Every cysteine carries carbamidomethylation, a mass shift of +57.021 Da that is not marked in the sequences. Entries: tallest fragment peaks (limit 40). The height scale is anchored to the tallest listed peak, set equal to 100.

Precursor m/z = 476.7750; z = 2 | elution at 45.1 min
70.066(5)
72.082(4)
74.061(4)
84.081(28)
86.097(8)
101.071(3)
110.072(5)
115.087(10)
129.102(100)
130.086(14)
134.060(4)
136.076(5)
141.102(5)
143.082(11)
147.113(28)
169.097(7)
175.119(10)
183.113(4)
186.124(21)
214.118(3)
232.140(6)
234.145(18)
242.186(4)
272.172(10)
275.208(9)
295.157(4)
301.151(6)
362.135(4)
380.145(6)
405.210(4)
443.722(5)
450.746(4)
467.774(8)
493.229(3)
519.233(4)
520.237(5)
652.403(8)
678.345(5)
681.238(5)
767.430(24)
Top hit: GKDTYLKK (high, 90%)
Modifications: none
Molecular formula: C43H73N11O13
Theoretical neutral mass: 951.5389 Da
Matched intensity: 68%
Observed mass: 951.535 Da
Stretches of unproven order: G1-K2, T4-L6
Interpreted peaks:
* 74.06 = imm. T
* 84.08 = imm. K-NH3
* 86.10 = imm. L/I
* 129.10 = y1-H2O
* 130.09 = y1-NH3
* 136.08 = imm. Y
* 147.11 = y1
* 169.10 = b2-NH3
* 186.12 = b2
* 275.21 = y2
* 301.15 = b3
* 362.14 = int(DTY-H2O)
* 380.15 = int(DTY)
* 467.77 = precursor-H2O²⁺
* 493.23 = int(DTYL)
* 652.40 = y5
* 678.35 = b6
* 767.43 = y6

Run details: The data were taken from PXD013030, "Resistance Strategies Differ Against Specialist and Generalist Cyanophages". Sample conditions: organism: Synechococcus; treatment: cyanophage infection. Enzymatic digestion was performed using trypsin. The fragmentation method was HCD, and the measurements were made on Q Exactive.